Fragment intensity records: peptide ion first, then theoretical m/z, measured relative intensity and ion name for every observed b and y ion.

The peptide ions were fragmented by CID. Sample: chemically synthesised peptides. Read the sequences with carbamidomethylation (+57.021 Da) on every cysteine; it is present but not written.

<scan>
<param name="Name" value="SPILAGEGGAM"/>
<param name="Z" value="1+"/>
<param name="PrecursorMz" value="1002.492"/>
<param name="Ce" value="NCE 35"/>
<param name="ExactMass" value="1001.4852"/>
<peakList>
  <Peak mz="298.176" intensity="1" ann="b3"/>
  <Peak mz="411.260" intensity="5" ann="b4"/>
  <Peak mz="464.181" intensity="5" ann="y5"/>
  <Peak mz="482.297" intensity="16" ann="b5"/>
  <Peak mz="521.202" intensity="16" ann="y6"/>
  <Peak mz="539.319" intensity="6" ann="b6"/>
  <Peak mz="592.240" intensity="18" ann="y7"/>
  <Peak mz="668.361" intensity="30" ann="b7"/>
  <Peak mz="705.324" intensity="23" ann="y8"/>
  <Peak mz="725.383" intensity="10" ann="b8"/>
  <Peak mz="782.404" intensity="22" ann="b9"/>
  <Peak mz="818.408" intensity="5" ann="y9"/>
  <Peak mz="853.441" intensity="100" ann="b10"/>
  <Peak mz="915.460" intensity="1" ann="y10"/>
</peakList>
</scan>

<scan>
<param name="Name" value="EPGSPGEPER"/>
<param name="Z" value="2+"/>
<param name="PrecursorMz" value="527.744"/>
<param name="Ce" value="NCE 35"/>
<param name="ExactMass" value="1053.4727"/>
<peakList>
  <Peak mz="175.119" intensity="1" ann="y1"/>
  <Peak mz="284.124" intensity="12" ann="b3"/>
  <Peak mz="342.669" intensity="19" ann="y6^2"/>
  <Peak mz="371.156" intensity="1" ann="b4"/>
  <Peak mz="386.185" intensity="1" ann="y7^2"/>
  <Peak mz="401.214" intensity="67" ann="y3"/>
  <Peak mz="414.696" intensity="4" ann="y8^2"/>
  <Peak mz="587.278" intensity="4" ann="y5"/>
  <Peak mz="684.331" intensity="100" ann="y6"/>
  <Peak mz="828.385" intensity="2" ann="y8"/>
</peakList>
</scan>

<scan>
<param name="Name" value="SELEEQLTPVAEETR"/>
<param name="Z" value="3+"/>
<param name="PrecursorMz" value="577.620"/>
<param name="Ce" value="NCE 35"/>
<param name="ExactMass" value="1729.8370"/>
<peakList>
  <Peak mz="175.119" intensity="4" ann="y1"/>
  <Peak mz="203.108" intensity="6" ann="y3^2"/>
  <Peak mz="217.082" intensity="26" ann="b2"/>
  <Peak mz="276.167" intensity="2" ann="y2"/>
  <Peak mz="330.166" intensity="7" ann="b3"/>
  <Peak mz="401.209" intensity="100" ann="y7^2"/>
  <Peak mz="405.209" intensity="6" ann="y3"/>
  <Peak mz="451.733" intensity="26" ann="y8^2"/>
  <Peak mz="459.209" intensity="13" ann="b4"/>
  <Peak mz="508.275" intensity="22" ann="y9^2"/>
  <Peak mz="534.252" intensity="13" ann="y4"/>
  <Peak mz="588.251" intensity="7" ann="b5"/>
  <Peak mz="605.289" intensity="20" ann="y5"/>
  <Peak mz="636.825" intensity="6" ann="y11^2"/>
  <Peak mz="701.346" intensity="7" ann="y12^2"/>
  <Peak mz="704.357" intensity="6" ann="y6"/>
  <Peak mz="716.310" intensity="11" ann="b6"/>
  <Peak mz="757.888" intensity="30" ann="y13^2"/>
  <Peak mz="801.410" intensity="85" ann="y7"/>
  <Peak mz="829.394" intensity="30" ann="b7"/>
  <Peak mz="902.458" intensity="11" ann="y8"/>
  <Peak mz="930.441" intensity="41" ann="b8"/>
  <Peak mz="1015.542" intensity="2" ann="y9"/>
</peakList>
</scan>

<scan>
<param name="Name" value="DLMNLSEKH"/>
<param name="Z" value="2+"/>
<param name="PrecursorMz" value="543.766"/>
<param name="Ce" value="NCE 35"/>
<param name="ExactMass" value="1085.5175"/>
<peakList>
  <Peak mz="156.077" intensity="15" ann="y1"/>
  <Peak mz="229.118" intensity="35" ann="b2"/>
  <Peak mz="250.627" intensity="1" ann="y4^2"/>
  <Peak mz="284.172" intensity="14" ann="y2"/>
  <Peak mz="360.159" intensity="11" ann="b3"/>
  <Peak mz="364.190" intensity="8" ann="y6^2"/>
  <Peak mz="413.214" intensity="12" ann="y3"/>
  <Peak mz="429.711" intensity="79" ann="y7^2"/>
  <Peak mz="466.231" intensity="6" ann="b8^2"/>
  <Peak mz="474.202" intensity="19" ann="b4"/>
  <Peak mz="486.253" intensity="100" ann="y8^2"/>
  <Peak mz="500.246" intensity="68" ann="y4"/>
  <Peak mz="587.286" intensity="29" ann="b5"/>
  <Peak mz="613.330" intensity="36" ann="y5"/>
  <Peak mz="674.318" intensity="10" ann="b6"/>
  <Peak mz="727.373" intensity="73" ann="y6"/>
  <Peak mz="803.360" intensity="12" ann="b7"/>
  <Peak mz="858.414" intensity="47" ann="y7"/>
  <Peak mz="931.455" intensity="11" ann="b8"/>
</peakList>
</scan>

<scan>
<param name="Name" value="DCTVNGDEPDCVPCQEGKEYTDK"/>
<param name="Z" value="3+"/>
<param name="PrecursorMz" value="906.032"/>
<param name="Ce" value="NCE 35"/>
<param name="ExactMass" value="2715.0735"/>
<peakList>
  <Peak mz="276.065" intensity="2" ann="b2"/>
  <Peak mz="377.113" intensity="3" ann="b3"/>
  <Peak mz="476.181" intensity="3" ann="b4"/>
  <Peak mz="526.251" intensity="1" ann="y4"/>
  <Peak mz="590.224" intensity="3" ann="b5"/>
  <Peak mz="629.274" intensity="2" ann="y10^2"/>
  <Peak mz="647.245" intensity="2" ann="b6"/>
  <Peak mz="677.801" intensity="46" ann="y11^2"/>
  <Peak mz="727.335" intensity="5" ann="y12^2"/>
  <Peak mz="762.272" intensity="3" ann="b7"/>
  <Peak mz="807.350" intensity="5" ann="y13^2"/>
  <Peak mz="840.410" intensity="3" ann="y7"/>
  <Peak mz="864.864" intensity="2" ann="y14^2"/>
  <Peak mz="891.315" intensity="4" ann="b8"/>
  <Peak mz="913.390" intensity="6" ann="y15^2"/>
  <Peak mz="969.452" intensity="8" ann="y8"/>
  <Peak mz="977.911" intensity="19" ann="y16^2"/>
  <Peak mz="1035.425" intensity="10" ann="y17^2"/>
  <Peak mz="1063.936" intensity="39" ann="y18^2"/>
  <Peak mz="1103.395" intensity="2" ann="b10"/>
  <Peak mz="1120.957" intensity="100" ann="y19^2"/>
  <Peak mz="1170.491" intensity="22" ann="y20^2"/>
  <Peak mz="1221.015" intensity="31" ann="y21^2"/>
  <Peak mz="1354.594" intensity="4" ann="y11"/>
  <Peak mz="1362.494" intensity="7" ann="b12"/>
</peakList>
</scan>

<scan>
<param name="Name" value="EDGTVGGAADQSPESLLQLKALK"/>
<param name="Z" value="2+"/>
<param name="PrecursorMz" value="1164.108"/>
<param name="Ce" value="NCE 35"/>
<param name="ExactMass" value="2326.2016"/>
<peakList>
  <Peak mz="331.234" intensity="2" ann="y3"/>
  <Peak mz="459.329" intensity="6" ann="y4"/>
  <Peak mz="502.214" intensity="2" ann="b5"/>
  <Peak mz="572.413" intensity="8" ann="y5"/>
  <Peak mz="663.903" intensity="1" ann="y12^2"/>
  <Peak mz="687.294" intensity="3" ann="b8"/>
  <Peak mz="700.472" intensity="11" ann="y6"/>
  <Peak mz="727.932" intensity="4" ann="y13^2"/>
  <Peak mz="758.332" intensity="3" ann="b9"/>
  <Peak mz="785.446" intensity="6" ann="y14^2"/>
  <Peak mz="813.556" intensity="12" ann="y7"/>
  <Peak mz="820.965" intensity="2" ann="y15^2"/>
  <Peak mz="856.483" intensity="7" ann="y16^2"/>
  <Peak mz="873.358" intensity="16" ann="b10"/>
  <Peak mz="884.994" intensity="6" ann="y17^2"/>
  <Peak mz="913.505" intensity="32" ann="y18^2"/>
  <Peak mz="926.640" intensity="6" ann="y8"/>
  <Peak mz="963.039" intensity="12" ann="y19^2"/>
  <Peak mz="1001.417" intensity="7" ann="b11"/>
  <Peak mz="1013.672" intensity="20" ann="y9"/>
  <Peak mz="1034.513" intensity="7" ann="b21^2"/>
  <Peak mz="1042.073" intensity="100" ann="y21^2"/>
  <Peak mz="1088.449" intensity="8" ann="b12"/>
  <Peak mz="1091.055" intensity="6" ann="b22^2"/>
  <Peak mz="1099.587" intensity="7" ann="y22^2"/>
  <Peak mz="1142.714" intensity="7" ann="y10"/>
  <Peak mz="1239.767" intensity="39" ann="y11"/>
  <Peak mz="1314.544" intensity="2" ann="b14"/>
  <Peak mz="1326.799" intensity="31" ann="y12"/>
  <Peak mz="1401.576" intensity="2" ann="b15"/>
  <Peak mz="1454.858" intensity="32" ann="y13"/>
  <Peak mz="1569.885" intensity="18" ann="y14"/>
  <Peak mz="1627.745" intensity="3" ann="b17"/>
  <Peak mz="1640.922" intensity="14" ann="y15"/>
  <Peak mz="1711.959" intensity="2" ann="y16"/>
  <Peak mz="1755.803" intensity="3" ann="b18"/>
  <Peak mz="1768.980" intensity="3" ann="y17"/>
  <Peak mz="1826.002" intensity="9" ann="y18"/>
  <Peak mz="1868.887" intensity="2" ann="b19"/>
  <Peak mz="1996.982" intensity="3" ann="b20"/>
</peakList>
</scan>

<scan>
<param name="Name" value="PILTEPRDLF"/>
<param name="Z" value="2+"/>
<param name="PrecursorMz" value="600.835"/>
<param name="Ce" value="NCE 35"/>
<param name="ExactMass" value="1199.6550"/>
<peakList>
  <Peak mz="211.144" intensity="29" ann="b2"/>
  <Peak mz="279.170" intensity="3" ann="y2"/>
  <Peak mz="324.228" intensity="20" ann="b3"/>
  <Peak mz="425.276" intensity="9" ann="b4"/>
  <Peak mz="439.224" intensity="1" ann="y7^2"/>
  <Peak mz="461.753" intensity="16" ann="b8^2"/>
  <Peak mz="495.766" intensity="4" ann="y8^2"/>
  <Peak mz="518.295" intensity="32" ann="b9^2"/>
  <Peak mz="550.298" intensity="2" ann="y4"/>
  <Peak mz="552.308" intensity="1" ann="y9^2"/>
  <Peak mz="554.318" intensity="25" ann="b5"/>
  <Peak mz="647.351" intensity="85" ann="y5"/>
  <Peak mz="776.394" intensity="26" ann="y6"/>
  <Peak mz="807.472" intensity="1" ann="b7"/>
  <Peak mz="877.441" intensity="65" ann="y7"/>
  <Peak mz="922.499" intensity="3" ann="b8"/>
  <Peak mz="990.525" intensity="100" ann="y8"/>
  <Peak mz="1035.583" intensity="6" ann="b9"/>
  <Peak mz="1103.609" intensity="5" ann="y9"/>
</peakList>
</scan>

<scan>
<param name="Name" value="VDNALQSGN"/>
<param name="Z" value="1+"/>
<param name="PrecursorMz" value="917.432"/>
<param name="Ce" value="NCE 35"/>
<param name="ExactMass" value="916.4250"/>
<peakList>
  <Peak mz="329.146" intensity="3" ann="b3"/>
  <Peak mz="400.183" intensity="5" ann="b4"/>
  <Peak mz="405.173" intensity="40" ann="y4"/>
  <Peak mz="513.267" intensity="34" ann="b5"/>
  <Peak mz="518.257" intensity="23" ann="y5"/>
  <Peak mz="589.294" intensity="13" ann="y6"/>
  <Peak mz="641.325" intensity="100" ann="b6"/>
  <Peak mz="703.337" intensity="16" ann="y7"/>
  <Peak mz="728.357" intensity="67" ann="b7"/>
  <Peak mz="785.379" intensity="51" ann="b8"/>
  <Peak mz="818.364" intensity="3" ann="y8"/>
</peakList>
</scan>

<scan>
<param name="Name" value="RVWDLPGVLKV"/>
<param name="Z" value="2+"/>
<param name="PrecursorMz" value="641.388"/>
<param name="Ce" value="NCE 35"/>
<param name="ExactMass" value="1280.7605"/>
<peakList>
  <Peak mz="246.181" intensity="13" ann="y2"/>
  <Peak mz="359.265" intensity="9" ann="y3"/>
  <Peak mz="412.724" intensity="3" ann="b7^2"/>
  <Peak mz="442.256" intensity="2" ann="b3"/>
  <Peak mz="462.259" intensity="8" ann="b8^2"/>
  <Peak mz="515.355" intensity="2" ann="y5"/>
  <Peak mz="518.801" intensity="3" ann="b9^2"/>
  <Peak mz="557.283" intensity="88" ann="b4"/>
  <Peak mz="582.848" intensity="6" ann="b10^2"/>
  <Peak mz="612.408" intensity="17" ann="y6"/>
  <Peak mz="670.367" intensity="34" ann="b5"/>
  <Peak mz="725.492" intensity="63" ann="y7"/>
  <Peak mz="767.420" intensity="2" ann="b6"/>
  <Peak mz="824.441" intensity="14" ann="b7"/>
  <Peak mz="840.519" intensity="1" ann="y8"/>
  <Peak mz="923.510" intensity="68" ann="b8"/>
  <Peak mz="1036.594" intensity="100" ann="b9"/>
  <Peak mz="1125.667" intensity="2" ann="y10"/>
  <Peak mz="1164.689" intensity="2" ann="b10"/>
</peakList>
</scan>

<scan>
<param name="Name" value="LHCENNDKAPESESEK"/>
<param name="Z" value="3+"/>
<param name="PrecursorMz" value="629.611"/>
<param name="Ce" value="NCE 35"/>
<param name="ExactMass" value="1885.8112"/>
<peakList>
  <Peak mz="251.150" intensity="15" ann="b2"/>
  <Peak mz="363.187" intensity="2" ann="y3"/>
  <Peak mz="403.182" intensity="10" ann="y7^2"/>
  <Peak mz="411.181" intensity="3" ann="b3"/>
  <Peak mz="438.701" intensity="4" ann="y8^2"/>
  <Peak mz="502.748" intensity="5" ann="y9^2"/>
  <Peak mz="506.219" intensity="3" ann="b8^2"/>
  <Peak mz="540.224" intensity="2" ann="b4"/>
  <Peak mz="541.738" intensity="20" ann="b9^2"/>
  <Peak mz="579.262" intensity="4" ann="y5"/>
  <Peak mz="654.266" intensity="3" ann="b5"/>
  <Peak mz="674.305" intensity="3" ann="y12^2"/>
  <Peak mz="698.302" intensity="1" ann="b12^2"/>
  <Peak mz="708.305" intensity="1" ann="y6"/>
  <Peak mz="738.826" intensity="8" ann="y13^2"/>
  <Peak mz="762.823" intensity="3" ann="b13^2"/>
  <Peak mz="768.309" intensity="2" ann="b6"/>
  <Peak mz="805.357" intensity="35" ann="y7"/>
  <Peak mz="806.339" intensity="13" ann="b14^2"/>
  <Peak mz="818.841" intensity="100" ann="y14^2"/>
  <Peak mz="870.860" intensity="6" ann="b15^2"/>
  <Peak mz="876.395" intensity="12" ann="y8"/>
  <Peak mz="883.336" intensity="7" ann="b7"/>
  <Peak mz="887.371" intensity="1" ann="y15^2"/>
  <Peak mz="1004.490" intensity="2" ann="y9"/>
  <Peak mz="1011.431" intensity="3" ann="b8"/>
  <Peak mz="1082.468" intensity="2" ann="b9"/>
</peakList>
</scan>

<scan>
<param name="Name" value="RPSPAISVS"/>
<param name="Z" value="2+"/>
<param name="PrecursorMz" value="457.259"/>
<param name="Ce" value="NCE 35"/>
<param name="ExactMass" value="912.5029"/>
<peakList>
  <Peak mz="205.118" intensity="12" ann="y2"/>
  <Peak mz="254.161" intensity="8" ann="b2"/>
  <Peak mz="255.145" intensity="8" ann="b5^2"/>
  <Peak mz="292.150" intensity="25" ann="y3"/>
  <Peak mz="311.687" intensity="4" ann="b6^2"/>
  <Peak mz="341.193" intensity="8" ann="b3"/>
  <Peak mz="355.203" intensity="21" ann="b7^2"/>
  <Peak mz="405.234" intensity="100" ann="y4"/>
  <Peak mz="509.283" intensity="8" ann="b5"/>
  <Peak mz="622.367" intensity="62" ann="b6"/>
  <Peak mz="660.356" intensity="8" ann="y7"/>
  <Peak mz="709.399" intensity="38" ann="b7"/>
  <Peak mz="808.468" intensity="17" ann="b8"/>
</peakList>
</scan>

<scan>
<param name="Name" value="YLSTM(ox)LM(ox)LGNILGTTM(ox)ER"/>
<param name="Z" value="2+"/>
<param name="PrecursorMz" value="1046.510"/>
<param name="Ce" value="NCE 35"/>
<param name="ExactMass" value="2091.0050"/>
<peakList>
  <Peak mz="451.197" intensity="6" ann="y3"/>
  <Peak mz="552.245" intensity="16" ann="y4"/>
  <Peak mz="612.270" intensity="1" ann="b5"/>
  <Peak mz="653.292" intensity="12" ann="y5"/>
  <Peak mz="684.336" intensity="2" ann="y12^2"/>
  <Peak mz="710.314" intensity="100" ann="y6"/>
  <Peak mz="725.354" intensity="4" ann="b6"/>
  <Peak mz="740.879" intensity="1" ann="y13^2"/>
  <Peak mz="814.396" intensity="3" ann="y14^2"/>
  <Peak mz="823.398" intensity="67" ann="y7"/>
  <Peak mz="864.920" intensity="8" ann="y15^2"/>
  <Peak mz="872.389" intensity="9" ann="b7"/>
  <Peak mz="908.436" intensity="14" ann="y16^2"/>
  <Peak mz="936.482" intensity="19" ann="y8"/>
  <Peak mz="964.978" intensity="2" ann="y17^2"/>
  <Peak mz="985.473" intensity="13" ann="b8"/>
  <Peak mz="1050.525" intensity="1" ann="y9"/>
  <Peak mz="1107.546" intensity="56" ann="y10"/>
  <Peak mz="1156.538" intensity="10" ann="b10"/>
  <Peak mz="1220.630" intensity="33" ann="y11"/>
  <Peak mz="1269.622" intensity="36" ann="b11"/>
  <Peak mz="1367.666" intensity="22" ann="y12"/>
  <Peak mz="1382.706" intensity="40" ann="b12"/>
  <Peak mz="1439.727" intensity="6" ann="b13"/>
  <Peak mz="1480.750" intensity="18" ann="y13"/>
  <Peak mz="1540.775" intensity="7" ann="b14"/>
  <Peak mz="1627.785" intensity="5" ann="y14"/>
  <Peak mz="1641.823" intensity="3" ann="b15"/>
  <Peak mz="1788.858" intensity="1" ann="b16"/>
  <Peak mz="1815.865" intensity="1" ann="y16"/>
  <Peak mz="1917.901" intensity="3" ann="b17"/>
</peakList>
</scan>

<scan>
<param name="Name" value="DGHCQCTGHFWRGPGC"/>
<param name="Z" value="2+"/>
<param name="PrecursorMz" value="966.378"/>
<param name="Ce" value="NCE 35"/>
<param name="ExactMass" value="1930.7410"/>
<peakList>
  <Peak mz="310.115" intensity="2" ann="b3"/>
  <Peak mz="333.123" intensity="2" ann="y3"/>
  <Peak mz="390.144" intensity="3" ann="y4"/>
  <Peak mz="470.145" intensity="3" ann="b4"/>
  <Peak mz="546.245" intensity="10" ann="y5"/>
  <Peak mz="598.204" intensity="7" ann="b5"/>
  <Peak mz="600.719" intensity="3" ann="b10^2"/>
  <Peak mz="667.779" intensity="1" ann="y11^2"/>
  <Peak mz="693.759" intensity="1" ann="b11^2"/>
  <Peak mz="731.809" intensity="3" ann="y12^2"/>
  <Peak mz="732.325" intensity="29" ann="y6"/>
  <Peak mz="758.234" intensity="8" ann="b6"/>
  <Peak mz="771.809" intensity="15" ann="b12^2"/>
  <Peak mz="800.320" intensity="4" ann="b13^2"/>
  <Peak mz="811.824" intensity="25" ann="y13^2"/>
  <Peak mz="848.846" intensity="5" ann="b14^2"/>
  <Peak mz="859.282" intensity="46" ann="b7"/>
  <Peak mz="877.357" intensity="39" ann="b15^2"/>
  <Peak mz="879.393" intensity="33" ann="y7"/>
  <Peak mz="880.354" intensity="55" ann="y14^2"/>
  <Peak mz="908.864" intensity="100" ann="y15^2"/>
  <Peak mz="916.304" intensity="13" ann="b8"/>
  <Peak mz="1016.452" intensity="9" ann="y8"/>
  <Peak mz="1053.363" intensity="14" ann="b9"/>
  <Peak mz="1073.473" intensity="17" ann="y9"/>
  <Peak mz="1174.521" intensity="11" ann="y10"/>
  <Peak mz="1200.431" intensity="12" ann="b10"/>
  <Peak mz="1334.552" intensity="12" ann="y11"/>
  <Peak mz="1386.510" intensity="5" ann="b11"/>
  <Peak mz="1462.610" intensity="4" ann="y12"/>
  <Peak mz="1542.611" intensity="6" ann="b12"/>
  <Peak mz="1599.633" intensity="4" ann="b13"/>
  <Peak mz="1622.641" intensity="5" ann="y13"/>
</peakList>
</scan>

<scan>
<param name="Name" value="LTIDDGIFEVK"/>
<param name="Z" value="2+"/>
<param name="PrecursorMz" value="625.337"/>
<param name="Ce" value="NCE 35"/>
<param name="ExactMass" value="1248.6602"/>
<peakList>
  <Peak mz="215.139" intensity="16" ann="b2"/>
  <Peak mz="246.181" intensity="9" ann="y2"/>
  <Peak mz="328.223" intensity="2" ann="b3"/>
  <Peak mz="375.224" intensity="12" ann="y3"/>
  <Peak mz="443.250" intensity="14" ann="b4"/>
  <Peak mz="518.271" intensity="37" ann="y9^2"/>
  <Peak mz="522.292" intensity="42" ann="y4"/>
  <Peak mz="558.277" intensity="17" ann="b5"/>
  <Peak mz="568.795" intensity="10" ann="y10^2"/>
  <Peak mz="635.376" intensity="5" ann="y5"/>
  <Peak mz="692.398" intensity="32" ann="y6"/>
  <Peak mz="728.383" intensity="12" ann="b7"/>
  <Peak mz="807.425" intensity="43" ann="y7"/>
  <Peak mz="875.451" intensity="7" ann="b8"/>
  <Peak mz="922.452" intensity="71" ann="y8"/>
  <Peak mz="1004.494" intensity="12" ann="b9"/>
  <Peak mz="1035.536" intensity="100" ann="y9"/>
  <Peak mz="1103.562" intensity="10" ann="b10"/>
  <Peak mz="1136.583" intensity="10" ann="y10"/>
</peakList>
</scan>